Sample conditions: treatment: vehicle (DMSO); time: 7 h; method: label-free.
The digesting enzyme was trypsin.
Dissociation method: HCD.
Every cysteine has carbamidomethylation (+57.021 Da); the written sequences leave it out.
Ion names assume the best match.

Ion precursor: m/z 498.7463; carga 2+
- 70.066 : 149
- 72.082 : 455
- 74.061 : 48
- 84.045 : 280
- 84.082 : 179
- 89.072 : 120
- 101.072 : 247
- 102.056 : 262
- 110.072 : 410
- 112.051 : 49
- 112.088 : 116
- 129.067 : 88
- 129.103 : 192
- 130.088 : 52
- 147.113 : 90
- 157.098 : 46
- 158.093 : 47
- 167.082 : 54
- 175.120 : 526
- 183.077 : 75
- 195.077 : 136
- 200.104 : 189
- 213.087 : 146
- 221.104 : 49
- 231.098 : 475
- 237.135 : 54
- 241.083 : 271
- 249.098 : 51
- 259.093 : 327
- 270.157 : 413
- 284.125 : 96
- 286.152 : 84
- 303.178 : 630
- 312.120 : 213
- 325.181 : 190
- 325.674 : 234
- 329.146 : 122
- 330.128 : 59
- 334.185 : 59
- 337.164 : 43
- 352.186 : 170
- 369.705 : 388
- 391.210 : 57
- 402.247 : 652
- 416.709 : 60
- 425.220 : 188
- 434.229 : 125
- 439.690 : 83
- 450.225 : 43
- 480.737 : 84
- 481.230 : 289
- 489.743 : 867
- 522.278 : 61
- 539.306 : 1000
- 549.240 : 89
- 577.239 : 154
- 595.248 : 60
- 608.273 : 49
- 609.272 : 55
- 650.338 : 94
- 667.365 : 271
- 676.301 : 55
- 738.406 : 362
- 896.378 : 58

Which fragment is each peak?
m/z 72.082: immonium V
m/z 84.045: immonium E-H2O
m/z 101.072: immonium Q
m/z 102.056: a1
m/z 110.072: immonium H
m/z 112.088: immonium R-NH3
m/z 158.093: y1-NH3
m/z 175.120: y1
m/z 200.104: int AQ
m/z 231.098: a2
m/z 237.135: int HV
m/z 241.083: b2-H2O
m/z 259.093: b2
m/z 270.157: y4²⁺
m/z 286.152: y2-NH3
m/z 303.178: y2
m/z 312.120: b3-H2O
m/z 325.674: y5-NH3²⁺
m/z 329.146: int EAQ
m/z 330.128: b3
m/z 334.185: y5²⁺
m/z 337.164: int AQH
m/z 369.705: y6²⁺
m/z 402.247: y3
m/z 425.220: y7-H2O²⁺
m/z 434.229: y7²⁺
m/z 489.743: p-H2O²⁺
m/z 522.278: y4-NH3
m/z 539.306: y4
m/z 577.239: b5-H2O
m/z 595.248: b5
m/z 650.338: y5-NH3
m/z 667.365: y5
m/z 676.301: b6-H2O
m/z 738.406: y6

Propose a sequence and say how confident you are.
EEAQHVQR
Certainty: 99%
Next best: none in contention

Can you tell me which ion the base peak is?
The ion at m/z 539.306 is y4, corresponding to the last 4 residues (HVQR), charge 1+.

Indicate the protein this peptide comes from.
Complement component C1q receptor (CD93, Q9NPY3), residues 67 to 74.

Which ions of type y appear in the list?
y1, y2, y3, y4, y5, y6 and y7.